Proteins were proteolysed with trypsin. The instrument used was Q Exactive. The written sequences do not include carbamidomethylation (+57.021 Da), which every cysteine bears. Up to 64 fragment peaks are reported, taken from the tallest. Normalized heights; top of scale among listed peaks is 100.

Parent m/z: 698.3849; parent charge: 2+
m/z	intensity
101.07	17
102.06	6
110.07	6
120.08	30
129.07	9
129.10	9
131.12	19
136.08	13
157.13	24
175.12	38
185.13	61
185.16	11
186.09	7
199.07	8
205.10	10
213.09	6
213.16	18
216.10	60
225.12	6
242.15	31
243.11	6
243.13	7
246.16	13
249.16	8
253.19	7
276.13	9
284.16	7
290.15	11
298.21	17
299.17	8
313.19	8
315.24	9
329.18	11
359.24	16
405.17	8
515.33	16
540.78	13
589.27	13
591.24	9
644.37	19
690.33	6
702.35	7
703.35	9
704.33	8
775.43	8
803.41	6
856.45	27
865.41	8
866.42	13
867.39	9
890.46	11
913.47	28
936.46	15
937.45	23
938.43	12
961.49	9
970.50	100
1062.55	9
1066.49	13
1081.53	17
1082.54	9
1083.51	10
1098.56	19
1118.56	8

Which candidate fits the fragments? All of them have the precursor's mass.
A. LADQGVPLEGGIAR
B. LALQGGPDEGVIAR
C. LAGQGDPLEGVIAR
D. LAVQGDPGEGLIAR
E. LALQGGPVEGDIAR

Option: B; peptide: LALQGGPDEGVIAR. Looking at matched b and y ions, we get 4 for A, 11 for B, 7 for C, 4 for D and 9 for E.

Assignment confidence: 0.99
Explained peaks: 101.07: Imm-Q | 102.06: Imm-E | 157.13: a2 | 175.12: y1 | 185.13: b2 | 185.16: int(VI-CO) | 186.09: int(QG) | 213.09: int(PD) | 213.16: int(VI) | 242.15: int(LQ) | 243.11: int(QGG) | 246.16: y2 | 298.21: b3 | 299.17: int(LQG) | 313.19: int(ALQ) | 359.24: y3 | 515.33: y5 | 540.78: y11-H2O^2 | 644.37: y6 | 856.45: y8 | 913.47: y9 | 970.50: y10 | 1081.53: y11-NH3 | 1098.56: y11
Another precursor seems to contribute: TNLEAYIANNDR (2+), giving 216.10: b2 | 290.15: y2 | 329.18: b3 | 589.27: y5 | 702.35: y6 | 865.41: y7 | 936.46: y8